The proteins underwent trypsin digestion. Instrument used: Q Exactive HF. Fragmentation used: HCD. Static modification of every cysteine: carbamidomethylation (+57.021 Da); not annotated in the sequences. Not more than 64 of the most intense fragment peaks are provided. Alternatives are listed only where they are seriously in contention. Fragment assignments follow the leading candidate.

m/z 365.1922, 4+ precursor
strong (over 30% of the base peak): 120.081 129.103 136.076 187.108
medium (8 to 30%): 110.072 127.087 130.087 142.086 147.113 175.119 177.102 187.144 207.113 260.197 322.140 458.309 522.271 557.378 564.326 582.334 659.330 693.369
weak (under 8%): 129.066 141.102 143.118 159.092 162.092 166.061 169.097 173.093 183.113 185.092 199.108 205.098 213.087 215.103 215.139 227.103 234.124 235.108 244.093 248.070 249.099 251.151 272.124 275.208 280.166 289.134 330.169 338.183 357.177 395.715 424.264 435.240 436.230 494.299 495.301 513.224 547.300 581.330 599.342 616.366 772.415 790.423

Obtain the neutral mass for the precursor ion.
Evaluating 4 × (m/z − 1.00728) gives 1456.740 Da.

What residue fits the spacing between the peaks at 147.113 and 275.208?
The match is lysine (K): gap 128.095, residue mass 128.095.

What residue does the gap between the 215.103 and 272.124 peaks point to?
Measured gap 57.021 versus residue mass 57.021: a match to glycine (G).

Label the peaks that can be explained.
{"y1": 147.113, "y2": 275.208, "y3": 435.240, "y4": 522.271, "y5": 659.330, "y5^2": 330.169, "y6": 772.415, "b2": 215.103, "b3": 272.124, "y1-H2O": 129.103, "y1-NH3": 130.087, "a2": 187.108, "int. LHS": 338.183, "int. VGAE": 357.177, "int. HSCK": 513.224, "immonium H": 110.072}

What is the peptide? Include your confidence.
  DVGAETLLHSCKK	99%

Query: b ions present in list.
b2 and b3.